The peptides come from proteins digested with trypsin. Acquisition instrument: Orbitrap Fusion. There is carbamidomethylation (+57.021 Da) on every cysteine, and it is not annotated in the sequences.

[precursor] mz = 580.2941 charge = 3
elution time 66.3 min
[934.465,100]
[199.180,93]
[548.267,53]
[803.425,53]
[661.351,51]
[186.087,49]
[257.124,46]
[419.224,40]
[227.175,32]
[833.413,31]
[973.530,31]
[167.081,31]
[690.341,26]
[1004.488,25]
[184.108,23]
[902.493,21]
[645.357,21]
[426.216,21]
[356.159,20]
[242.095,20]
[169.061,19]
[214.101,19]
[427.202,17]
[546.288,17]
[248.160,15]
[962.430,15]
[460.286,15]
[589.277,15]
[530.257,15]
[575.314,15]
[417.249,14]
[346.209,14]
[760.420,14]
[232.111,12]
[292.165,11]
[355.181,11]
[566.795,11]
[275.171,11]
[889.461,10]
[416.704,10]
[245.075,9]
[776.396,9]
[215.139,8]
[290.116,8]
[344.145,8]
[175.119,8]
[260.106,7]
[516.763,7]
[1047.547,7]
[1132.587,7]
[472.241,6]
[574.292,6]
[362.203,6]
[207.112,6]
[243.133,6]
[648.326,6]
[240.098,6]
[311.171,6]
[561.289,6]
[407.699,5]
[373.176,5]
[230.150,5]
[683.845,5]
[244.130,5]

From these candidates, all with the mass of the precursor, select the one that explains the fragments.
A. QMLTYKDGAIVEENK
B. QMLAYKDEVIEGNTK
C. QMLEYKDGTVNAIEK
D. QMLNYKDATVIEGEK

B, which is QMLAYKDEVIEGNTK.

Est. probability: 0.99
Assignments: 230.15 = y2-H2O | 232.11 = a2 | 242.10 = b2-H2O | 248.16 = y2 | 260.11 = b2 | 344.15 = internal DEV | 355.18 = b3-H2O | 356.16 = b3-NH3 | 362.20 = y3 | 416.70 = b7-H2O²⁺ | 419.22 = y4 | 426.22 = b4-H2O | 427.20 = b4-NH3 | 472.24 = internal KDEV | 530.26 = y5-H2O | 548.27 = y5 | 566.80 = y10²⁺ | 574.29 = prec-H2O³⁺ | 589.28 = b5-H2O | 648.33 = y11²⁺ | 661.35 = y6 | 683.85 = y12²⁺ | 760.42 = y7 | 889.46 = y8 | 962.43 = b8-NH3 | 1004.49 = y9 | 1132.59 = y10
Likely co-fragmented peptide: GQAVLDDTALR [z=2] - 175.12 = y1 | 186.09 = b2 | 257.12 = b3 | 460.29 = y4 | 575.31 = y5 | 690.34 = y6 | 803.43 = y7 | 902.49 = y8 | 973.53 = y9